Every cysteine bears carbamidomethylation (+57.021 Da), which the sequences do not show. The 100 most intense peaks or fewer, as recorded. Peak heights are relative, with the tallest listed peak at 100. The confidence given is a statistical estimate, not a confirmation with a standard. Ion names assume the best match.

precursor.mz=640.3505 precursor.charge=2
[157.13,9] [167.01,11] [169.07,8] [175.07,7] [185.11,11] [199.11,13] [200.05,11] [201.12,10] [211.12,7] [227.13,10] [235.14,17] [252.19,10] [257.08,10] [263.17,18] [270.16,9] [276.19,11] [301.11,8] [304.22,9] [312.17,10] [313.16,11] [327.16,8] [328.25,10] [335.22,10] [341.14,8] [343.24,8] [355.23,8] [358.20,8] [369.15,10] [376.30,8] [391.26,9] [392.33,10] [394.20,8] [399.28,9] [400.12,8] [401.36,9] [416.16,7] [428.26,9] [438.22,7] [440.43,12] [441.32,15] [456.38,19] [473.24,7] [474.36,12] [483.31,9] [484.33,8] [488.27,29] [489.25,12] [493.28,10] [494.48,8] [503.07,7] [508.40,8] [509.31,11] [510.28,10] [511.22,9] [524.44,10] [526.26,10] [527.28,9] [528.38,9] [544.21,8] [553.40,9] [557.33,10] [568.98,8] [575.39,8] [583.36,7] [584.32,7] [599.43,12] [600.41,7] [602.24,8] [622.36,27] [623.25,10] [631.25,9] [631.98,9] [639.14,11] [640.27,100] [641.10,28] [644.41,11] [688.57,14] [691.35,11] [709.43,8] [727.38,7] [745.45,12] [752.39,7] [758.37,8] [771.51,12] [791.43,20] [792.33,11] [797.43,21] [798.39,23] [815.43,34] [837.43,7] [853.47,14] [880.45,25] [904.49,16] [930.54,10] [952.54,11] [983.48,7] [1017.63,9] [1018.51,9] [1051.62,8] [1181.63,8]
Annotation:
- y2 +EK, 276.19
- y3 +D, 391.26
- y4 +P, 488.27
- y6 +GV, 644.41
- y7 +F, 791.43
- y8 +L, 904.49
- y9 +I, 1017.63
- y9^2, 509.31
- b2 +YV, 263.17
- b3 +I, 376.30
- b3-18, 358.20
- a2, 235.14
- precursor-18^2, 631.25
- y7 iso1, 792.33
Possible identities:
#1 YVILFGVPDEK, 99%
Mods: none
Molecular formula: C62H94N12O17
Calculated mass: 1278.6860 Da
Precursor mass error: +0.4 ppm
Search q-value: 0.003
Neutral mass: 1278.686 Da

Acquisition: The sample: organism: enrichment culture (Acetobacterium wieringae and Comamonas sp.); material: cells; medium: H2/bicarbonate minimal medium; treatment: isoprene; time: 10 days. Protein cleavage by trypsin. For these measurements the instrument was Orbitrap Fusion Lumos and fragmentation was done by HCD. Fragments were measured at unit resolution, so match them within 0.5 m/z.